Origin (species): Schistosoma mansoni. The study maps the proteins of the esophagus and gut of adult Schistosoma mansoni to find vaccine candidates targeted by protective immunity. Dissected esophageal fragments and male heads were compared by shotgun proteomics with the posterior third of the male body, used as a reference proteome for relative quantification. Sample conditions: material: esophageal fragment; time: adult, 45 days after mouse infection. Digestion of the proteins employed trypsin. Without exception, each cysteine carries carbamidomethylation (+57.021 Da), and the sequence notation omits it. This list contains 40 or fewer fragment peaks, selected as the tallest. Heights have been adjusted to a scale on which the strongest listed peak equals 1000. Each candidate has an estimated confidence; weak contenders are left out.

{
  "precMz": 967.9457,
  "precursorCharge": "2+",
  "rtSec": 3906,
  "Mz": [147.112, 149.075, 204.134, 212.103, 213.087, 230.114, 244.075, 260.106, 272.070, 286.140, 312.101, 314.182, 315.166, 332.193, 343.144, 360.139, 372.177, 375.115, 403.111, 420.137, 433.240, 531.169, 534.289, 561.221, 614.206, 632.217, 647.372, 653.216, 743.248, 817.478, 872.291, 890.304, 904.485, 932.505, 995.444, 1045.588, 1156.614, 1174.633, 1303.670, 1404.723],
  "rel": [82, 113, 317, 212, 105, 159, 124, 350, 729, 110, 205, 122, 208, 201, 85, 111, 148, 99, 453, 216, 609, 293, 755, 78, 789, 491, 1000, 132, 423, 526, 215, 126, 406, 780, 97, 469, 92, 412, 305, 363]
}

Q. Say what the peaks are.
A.
147.112  y1 +K
204.134  y2 +G
332.193  y3 +Q
433.240  y4 +T
534.289  y5 +T
647.372  y6 +L
817.478  y8 +GI
932.505  y9 +D
1045.588  y10 +I
1174.633  y11 +E
1303.670  y12 +E
1404.723  y13 +T
272.070  b2 +(pyro)-QC
403.111  b3 +M
531.169  b4 +Q
632.217  b5 +T
890.304  b7 +EE
314.182  y3-H2O
315.166  y3-NH3
1156.614  y11-H2O
614.206  b5-H2O
743.248  b6-H2O
872.291  b7-H2O
244.075  a2
375.115  a3
212.103  internal QT-H2O
230.114  internal QT
260.106  internal MQ
286.140  internal IDG
360.139  internal TEE
372.177  internal EEI
420.137  internal CMQ

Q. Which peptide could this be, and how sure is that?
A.
#1 (pyro)-QCMQTEEIDGILTTQGK | 99%

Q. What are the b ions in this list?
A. b2, b3, b4, b5 and b7.

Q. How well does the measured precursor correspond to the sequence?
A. With a calculated m/z of 967.9453, the error comes to +0.4 ppm.

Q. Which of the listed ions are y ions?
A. y1, y2, y3, y4, y5, y6, y8, y9, y10, y11, y12 and y13.